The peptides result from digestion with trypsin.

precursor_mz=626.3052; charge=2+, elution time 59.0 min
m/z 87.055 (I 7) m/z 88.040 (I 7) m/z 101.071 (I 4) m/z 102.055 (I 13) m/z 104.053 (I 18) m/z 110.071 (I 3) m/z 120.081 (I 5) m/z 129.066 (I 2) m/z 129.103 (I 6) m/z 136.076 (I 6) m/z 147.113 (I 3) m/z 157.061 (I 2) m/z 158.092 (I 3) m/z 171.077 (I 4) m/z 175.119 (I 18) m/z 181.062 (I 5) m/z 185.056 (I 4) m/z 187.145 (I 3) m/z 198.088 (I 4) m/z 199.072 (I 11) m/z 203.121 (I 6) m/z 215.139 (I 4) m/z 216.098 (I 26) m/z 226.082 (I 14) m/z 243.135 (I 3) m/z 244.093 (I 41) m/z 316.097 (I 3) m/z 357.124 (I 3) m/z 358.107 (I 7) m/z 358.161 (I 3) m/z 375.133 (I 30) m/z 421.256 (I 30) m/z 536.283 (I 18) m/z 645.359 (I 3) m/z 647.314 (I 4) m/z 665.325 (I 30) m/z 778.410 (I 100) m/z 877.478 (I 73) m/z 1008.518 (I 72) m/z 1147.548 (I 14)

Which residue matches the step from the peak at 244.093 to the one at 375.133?
The match is methionine (M): gap 131.040, residue mass 131.040.

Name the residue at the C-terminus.
Arginine [R].

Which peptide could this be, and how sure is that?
{"NEMVLEDFVR": "secure"}

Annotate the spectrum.
87.055 → a1
88.040 → D immonium
102.055 → E immonium
104.053 → M immonium
120.081 → F immonium
158.092 → y1-NH3
175.119 → y1
215.139 → internal LE-CO
216.098 → a2
226.082 → b2-H2O
243.135 → internal LE
244.093 → b2
357.124 → b3-H2O
358.107 → b3-NH3
358.161 → internal LED
375.133 → b3
421.256 → y3
536.283 → y4
647.314 → y5-H2O
665.325 → y5
778.410 → y6
877.478 → y7
1008.518 → y8